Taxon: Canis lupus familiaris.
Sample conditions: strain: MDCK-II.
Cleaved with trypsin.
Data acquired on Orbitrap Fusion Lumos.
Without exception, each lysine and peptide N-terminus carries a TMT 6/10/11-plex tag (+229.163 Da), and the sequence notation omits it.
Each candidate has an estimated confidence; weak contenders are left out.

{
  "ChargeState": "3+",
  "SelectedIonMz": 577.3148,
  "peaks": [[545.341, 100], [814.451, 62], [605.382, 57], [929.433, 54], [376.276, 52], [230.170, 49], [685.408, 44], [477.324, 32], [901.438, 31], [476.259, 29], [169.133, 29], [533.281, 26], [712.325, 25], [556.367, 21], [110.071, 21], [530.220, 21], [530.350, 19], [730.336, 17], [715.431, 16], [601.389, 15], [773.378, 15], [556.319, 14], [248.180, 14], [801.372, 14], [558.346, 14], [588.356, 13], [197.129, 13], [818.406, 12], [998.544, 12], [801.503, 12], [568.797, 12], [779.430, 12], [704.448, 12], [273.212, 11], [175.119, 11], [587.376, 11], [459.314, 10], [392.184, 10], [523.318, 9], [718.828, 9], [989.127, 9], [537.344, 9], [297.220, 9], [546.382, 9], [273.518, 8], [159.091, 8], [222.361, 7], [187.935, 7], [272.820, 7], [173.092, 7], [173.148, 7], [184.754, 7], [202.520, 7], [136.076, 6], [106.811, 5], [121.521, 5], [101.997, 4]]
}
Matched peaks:
110.071 → immonium H
230.170 → cleaved tag
273.212 → a1
376.276 → y1
459.314 → y2-CH4SO
476.259 → b7++
530.350 → y3-CH4SO
533.281 → b8++
556.367 → b4
568.797 → b9++
601.389 → y4-CH4SO
685.408 → b5
715.431 → y5-CH4SO
779.430 → y5
814.451 → b6
Suggested sequence: AAALEEHNAAM[Oxidation]K - 99%
Modifications: oxidation on M11; Formula: C68[13C]8H126N18[15N]2O23S; Calculated mass: 1728.9234 Da; Precursor error: -0.5 ppm; Matched intensity: 37%; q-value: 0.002; Protein: TSC complex subunit 1 (TSC1, A0A8C0Q0D8); Protein's organism: Canis lupus; Observed mass: 1728.923 Da